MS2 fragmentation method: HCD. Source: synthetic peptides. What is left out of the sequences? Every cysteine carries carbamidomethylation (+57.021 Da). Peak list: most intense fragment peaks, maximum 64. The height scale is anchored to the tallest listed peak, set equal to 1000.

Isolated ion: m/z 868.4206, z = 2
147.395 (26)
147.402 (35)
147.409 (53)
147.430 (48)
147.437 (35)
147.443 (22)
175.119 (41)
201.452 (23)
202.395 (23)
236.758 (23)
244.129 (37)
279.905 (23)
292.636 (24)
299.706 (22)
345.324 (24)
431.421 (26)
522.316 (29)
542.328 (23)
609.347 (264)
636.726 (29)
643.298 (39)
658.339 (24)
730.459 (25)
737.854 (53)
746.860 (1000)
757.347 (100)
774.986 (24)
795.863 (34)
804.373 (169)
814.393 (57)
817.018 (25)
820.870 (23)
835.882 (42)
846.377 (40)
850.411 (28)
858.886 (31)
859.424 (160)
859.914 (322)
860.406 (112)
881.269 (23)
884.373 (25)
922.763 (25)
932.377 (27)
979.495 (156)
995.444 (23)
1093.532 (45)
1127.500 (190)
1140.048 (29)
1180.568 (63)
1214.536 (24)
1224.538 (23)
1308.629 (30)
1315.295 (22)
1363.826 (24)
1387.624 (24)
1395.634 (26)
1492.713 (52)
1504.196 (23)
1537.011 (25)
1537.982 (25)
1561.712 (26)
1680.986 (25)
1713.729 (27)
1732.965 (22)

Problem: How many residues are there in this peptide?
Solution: Residue count: 17.

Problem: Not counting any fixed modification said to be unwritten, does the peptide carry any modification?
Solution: None.

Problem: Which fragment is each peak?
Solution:
ion	m/z
y1	175.119
y4	522.316
y5	609.347
y9	979.495
y10	1093.532
y11	1180.568
y13	1308.629
y15	1492.713
y15++	746.860
y16++	804.373
b2	244.129
b7	643.298
b8	757.347
b12	1127.500
b13	1214.536
b16	1561.712
y15-H2O++	737.854
y16-NH3++	795.863
b11-NH3	995.444
precursor-H2O++	859.424
precursor-NH3++	859.914

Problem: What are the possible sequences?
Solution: KDPSGASNPSADSPLHR 99%